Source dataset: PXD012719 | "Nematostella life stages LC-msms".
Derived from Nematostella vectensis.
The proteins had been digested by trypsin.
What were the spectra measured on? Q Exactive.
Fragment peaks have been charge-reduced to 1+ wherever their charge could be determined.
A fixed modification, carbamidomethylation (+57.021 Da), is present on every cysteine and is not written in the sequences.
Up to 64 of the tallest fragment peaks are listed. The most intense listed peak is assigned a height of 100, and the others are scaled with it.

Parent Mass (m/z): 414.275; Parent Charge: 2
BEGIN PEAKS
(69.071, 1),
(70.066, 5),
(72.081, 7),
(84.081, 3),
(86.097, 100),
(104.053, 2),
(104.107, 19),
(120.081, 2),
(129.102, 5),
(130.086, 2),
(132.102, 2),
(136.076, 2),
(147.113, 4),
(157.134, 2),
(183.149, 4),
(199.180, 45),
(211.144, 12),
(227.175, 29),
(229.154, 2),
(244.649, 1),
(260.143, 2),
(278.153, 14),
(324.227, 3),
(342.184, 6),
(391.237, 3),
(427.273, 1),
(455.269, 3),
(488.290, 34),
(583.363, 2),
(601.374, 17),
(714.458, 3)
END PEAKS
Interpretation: LLIPLMK [almost certain]
PTMs: none | Chemical formula: C40H74N8O8S | Calculated monoisotopic mass: 826.5350 Da | Backbone bonds with an ion: 6 of 6 | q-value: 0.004 | Organism: Nematostella vectensis | Neutral mass: 826.535 Da | Peptide ends: one end was not made by the enzyme | Residues the ladder does not order: none
Fragment ions: Imm-L/I (86.097), a2 (199.180), y4 (488.290), b2 (227.175), y5 (601.374), y2 (278.153), int(IP) (211.144), int(PLM) (342.184), y1-H2O (129.102), Imm-P (70.066), y1 (147.113), int(IP-CO) (183.149), Imm-K-NH3 (84.081), y6 (714.458), int(LIP) (324.227), y3 (391.237), int(IPLM) (455.269), Imm-M (104.053), y1-NH3 (130.086), y2-H2O (260.143), y4^2 (244.649)